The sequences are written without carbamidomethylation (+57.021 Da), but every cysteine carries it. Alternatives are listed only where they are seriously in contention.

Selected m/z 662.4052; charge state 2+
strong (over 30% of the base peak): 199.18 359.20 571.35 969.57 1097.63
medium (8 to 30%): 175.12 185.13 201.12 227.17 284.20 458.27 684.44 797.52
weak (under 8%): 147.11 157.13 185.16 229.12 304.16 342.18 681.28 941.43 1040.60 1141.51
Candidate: LIAGGDLILVPSR [75%] or LIGAGDLILVPSR [25%]
Annotated peaks under the best match: {"IA-CO internal": 157.13, "y1+": 175.12, "IA internal": 185.13, "a2+": 199.18, "DL-CO internal": 201.12, "b2+": 227.17, "DL internal": 229.12, "y3-NH3+": 342.18, "y3+": 359.20, "y4+": 458.27, "y5+": 571.35, "y6+": 684.44, "y7+": 797.52, "y9+": 969.57, "y11+": 1097.63}

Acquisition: Conditions of this sample: organism: Homo sapiens; material: dental calculus (ancient). The sample was digested using trypsin. What were the spectra measured on? Q Exactive HF.